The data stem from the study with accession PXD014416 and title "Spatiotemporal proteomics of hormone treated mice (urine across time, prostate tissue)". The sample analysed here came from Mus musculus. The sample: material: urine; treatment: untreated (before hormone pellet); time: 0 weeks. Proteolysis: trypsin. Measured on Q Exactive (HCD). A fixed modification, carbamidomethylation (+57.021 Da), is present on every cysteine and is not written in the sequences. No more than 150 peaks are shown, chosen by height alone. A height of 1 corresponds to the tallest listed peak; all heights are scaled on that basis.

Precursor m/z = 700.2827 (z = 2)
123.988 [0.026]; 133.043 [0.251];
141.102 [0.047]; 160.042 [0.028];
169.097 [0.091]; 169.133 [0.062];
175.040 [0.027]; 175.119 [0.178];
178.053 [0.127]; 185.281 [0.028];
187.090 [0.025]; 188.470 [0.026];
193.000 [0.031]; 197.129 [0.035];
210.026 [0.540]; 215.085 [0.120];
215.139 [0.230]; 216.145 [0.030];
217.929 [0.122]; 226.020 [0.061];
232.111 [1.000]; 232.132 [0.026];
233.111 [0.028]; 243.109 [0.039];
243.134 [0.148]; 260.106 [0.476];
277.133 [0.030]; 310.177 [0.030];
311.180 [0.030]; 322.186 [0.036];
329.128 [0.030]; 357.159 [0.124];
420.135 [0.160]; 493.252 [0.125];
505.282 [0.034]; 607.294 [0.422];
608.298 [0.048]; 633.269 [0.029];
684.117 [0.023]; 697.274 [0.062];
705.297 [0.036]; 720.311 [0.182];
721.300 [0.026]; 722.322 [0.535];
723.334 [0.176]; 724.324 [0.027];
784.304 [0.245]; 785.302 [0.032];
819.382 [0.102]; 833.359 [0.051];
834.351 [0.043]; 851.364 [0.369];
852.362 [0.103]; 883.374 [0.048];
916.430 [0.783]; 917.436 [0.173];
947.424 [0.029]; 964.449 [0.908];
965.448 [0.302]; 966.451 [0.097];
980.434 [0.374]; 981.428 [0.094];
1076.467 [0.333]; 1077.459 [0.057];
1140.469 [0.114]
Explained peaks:
  133.043 a1
  175.119 y1
  232.111 a2
  260.106 b2
  357.159 internal VCP
  420.135 b3
  697.274 y5
  720.311 y6-64
  784.304 y6
  785.302 y6 13C
  819.382 y7-64
  883.374 y7
  916.430 y8-64
  917.436 y8-64 13C
  980.434 y8
  1076.467 y9-64
  1140.469 y9
Top hit: CVCPVSNTM(ox)CR
Confidence: near certain, 99%
PTMs: oxidation on M9
Chemical formula: C52H90N18O19S4
Calculated mass: 1398.5512 Da
Precursor mass error: -0.3 ppm
Explained intensity: 45%
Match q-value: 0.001
Protein match: EGF-containing fibulin-like extracellular matrix protein 1 (Efemp1, Q8BPB5)
Protein positions: 377-387